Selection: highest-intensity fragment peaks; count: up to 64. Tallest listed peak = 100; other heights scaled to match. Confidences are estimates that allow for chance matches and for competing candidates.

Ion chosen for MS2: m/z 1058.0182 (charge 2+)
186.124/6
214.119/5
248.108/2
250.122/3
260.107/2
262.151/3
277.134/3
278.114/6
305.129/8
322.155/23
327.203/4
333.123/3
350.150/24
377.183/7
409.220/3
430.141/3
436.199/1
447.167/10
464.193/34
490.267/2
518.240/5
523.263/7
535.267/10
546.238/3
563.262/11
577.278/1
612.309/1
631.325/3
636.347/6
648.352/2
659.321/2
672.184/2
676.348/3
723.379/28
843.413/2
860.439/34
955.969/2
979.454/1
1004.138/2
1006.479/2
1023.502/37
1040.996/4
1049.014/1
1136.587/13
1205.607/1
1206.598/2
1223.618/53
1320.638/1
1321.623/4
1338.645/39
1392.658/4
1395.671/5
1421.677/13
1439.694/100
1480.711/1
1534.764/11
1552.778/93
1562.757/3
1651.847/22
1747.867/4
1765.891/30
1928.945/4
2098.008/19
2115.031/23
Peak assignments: 262.151 y2 +SR; 409.220 y3 +F; 523.263 y4 +N; 636.347 y5 +L; 723.379 y6 +S; 860.439 y7 +H; 1023.502 y8 +Y; 1136.587 y9 +L; 1223.618 y10 +S; 612.309 y10^2+; 1338.645 y11 +D; 1439.694 y12 +T; 1552.778 y13 +L; 1651.847 y14 +V; 1765.891 y15 +N; 1928.945 y16 +Y; 350.150 b2 +WY; 464.193 b3 +N; 563.262 b4 +V; 676.348 b5 +L; 979.454 b8 +TDS; 1392.658 b11 +LYH; 843.413 y7-NH3; 1006.479 y8-NH3; 1205.607 y10-H2O; 1206.598 y10-NH3; 1320.638 y11-H2O; 1321.623 y11-NH3; 1421.677 y12-H2O; 1534.764 y13-H2O; 1747.867 y15-H2O; 955.969 y16-H2O^2+; 447.167 b3-NH3; 546.238 b4-NH3; 659.321 b5-NH3; 322.155 a2; 436.199 a3; 535.267 a4; 648.352 a5; 1049.014 prec-H2O^2+; 2115.031 prec; 186.124 int(NV-CO); 214.119 int(NV); 278.114 int(YN); 327.203 int(NVL); 377.183 int(YNV); 490.267 int(YNVL)
Top candidate: WYNVLTDSLYHSLNFSR (confident)
Mods: none
Molecular formula: C98H139N25O28
Calculated monoisotopic mass: 2114.0221 Da
Mass error: -0.1 ppm
Matched intensity: 91%
Bond coverage: 15 of 16
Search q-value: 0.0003
Source protein: Nucleoporin NUP82 (NUP82, P40368)
Residues: 45-61
Neutral mass: 2114.022 Da
Residues the ladder does not order: S16-R17

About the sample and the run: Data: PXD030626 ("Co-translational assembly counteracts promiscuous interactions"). Origin (species): Saccharomyces cerevisiae. The sample: material: affinity pull-down eluate. For digestion, trypsin was used. Instrument for these spectra: Orbitrap Fusion Lumos. The software merged each recognised isotope cluster into one peak at charge 1.